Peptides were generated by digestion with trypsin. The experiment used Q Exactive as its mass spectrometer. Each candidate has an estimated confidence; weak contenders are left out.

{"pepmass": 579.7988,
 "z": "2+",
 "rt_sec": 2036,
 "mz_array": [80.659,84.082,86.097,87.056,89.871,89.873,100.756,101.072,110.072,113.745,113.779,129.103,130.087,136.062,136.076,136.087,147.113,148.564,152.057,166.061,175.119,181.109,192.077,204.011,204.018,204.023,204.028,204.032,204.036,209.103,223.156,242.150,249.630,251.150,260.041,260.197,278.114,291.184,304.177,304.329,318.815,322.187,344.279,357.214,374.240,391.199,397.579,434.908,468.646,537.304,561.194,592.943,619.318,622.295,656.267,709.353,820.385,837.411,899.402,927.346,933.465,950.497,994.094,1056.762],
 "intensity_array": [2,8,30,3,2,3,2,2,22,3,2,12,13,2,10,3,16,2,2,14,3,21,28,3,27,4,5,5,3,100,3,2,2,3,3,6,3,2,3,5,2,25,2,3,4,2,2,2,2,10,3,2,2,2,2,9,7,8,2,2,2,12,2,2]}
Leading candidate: AHIQGDYNIK
P(correct): 99%
Modified residues: none
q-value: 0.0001
Observed mass: 1157.583 Da
Labelled peaks: 84.082 immonium K-NH3, 86.097 immonium L/I, 87.056 immonium N, 101.072 immonium Q, 110.072 immonium H, 129.103 y1-H2O, 130.087 y1-NH3, 136.076 immonium Y, 147.113 y1, 181.109 a2, 209.103 b2, 223.156 internal-HI-CO, 242.150 internal-IQ, 251.150 internal-HI, 260.197 y2, 278.114 internal-YN, 304.177 b3-H2O, 322.187 b3, 357.214 y3-NH3, 374.240 y3, 391.199 internal-YNI, 537.304 y4, 622.295 b6, 709.353 y6, 820.385 y7-NH3, 837.411 y7, 899.402 b8, 933.465 y8-NH3, 950.497 y8